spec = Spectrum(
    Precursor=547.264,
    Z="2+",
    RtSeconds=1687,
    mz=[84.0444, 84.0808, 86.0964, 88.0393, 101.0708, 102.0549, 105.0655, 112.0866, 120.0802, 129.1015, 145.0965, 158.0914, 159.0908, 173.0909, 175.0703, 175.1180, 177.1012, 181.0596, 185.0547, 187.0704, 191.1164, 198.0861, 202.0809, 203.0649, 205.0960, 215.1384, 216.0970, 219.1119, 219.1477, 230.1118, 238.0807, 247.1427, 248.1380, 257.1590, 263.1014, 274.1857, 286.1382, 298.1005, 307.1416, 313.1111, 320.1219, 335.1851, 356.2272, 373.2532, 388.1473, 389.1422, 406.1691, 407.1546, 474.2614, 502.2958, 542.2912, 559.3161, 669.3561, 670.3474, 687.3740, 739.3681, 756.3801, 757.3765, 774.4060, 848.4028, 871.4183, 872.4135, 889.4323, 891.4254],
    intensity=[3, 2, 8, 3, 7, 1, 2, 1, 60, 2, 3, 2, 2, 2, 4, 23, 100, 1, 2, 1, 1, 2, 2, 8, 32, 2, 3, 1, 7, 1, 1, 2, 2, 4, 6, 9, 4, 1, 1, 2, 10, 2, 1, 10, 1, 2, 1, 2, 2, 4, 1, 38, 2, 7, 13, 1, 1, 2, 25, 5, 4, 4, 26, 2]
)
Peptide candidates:
1. GFDSQGEVVR (confidence 0.99)
Mods: none
Calculated mass: 1092.5200 Da
Share of listed intensity explained: 88%
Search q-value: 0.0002
Source protein: Proteasome-associated ATPase (arc, A0A0K2GG68)
Position in protein: 158-167
Observed mass: 1092.513 Da
Peaks accounted for: y1 175.12; y2 274.19; y3 373.25; y4 502.30; y5 559.32; y6 687.37; y7 774.41; y8 889.43; b2 205.10; b3 320.12; b4 407.15; y1-NH3 158.09; y2-NH3 257.16; y3-NH3 356.23; y5-NH3 542.29; y6-NH3 670.35; y6-H2O 2+ 335.19; y7-NH3 757.38; y8-H2O 871.42; y8-NH3 872.41; b4-H2O 389.14; a2 177.10; DS-CO internal 175.07; DS-H2O internal 185.05; GE internal 187.07; SQ-H2O internal 198.09; DS internal 203.06; SQ internal 216.10; FD internal 263.10; GEV internal 286.14; DSQG internal 388.15; immonium E-H2O 84.04; immonium D 88.04; immonium Q 101.07; immonium E 102.05; immonium R-NH3 112.09; immonium F 120.08

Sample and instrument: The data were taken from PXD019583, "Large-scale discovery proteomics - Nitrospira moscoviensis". Biological source: Nitrospira moscoviensis. The sample: run type: fraction series; strain: M-1; genome: NZ_CP011801.1; material: cells; medium: NOB mineral salts medium with nitrite; setting: membrane bioreactor, steady state; extract: soluble protein fraction, high pH reversed-phase fractionated; fraction: high pH fraction 2. Digestion was done with trypsin. Spectra were acquired on Q Exactive.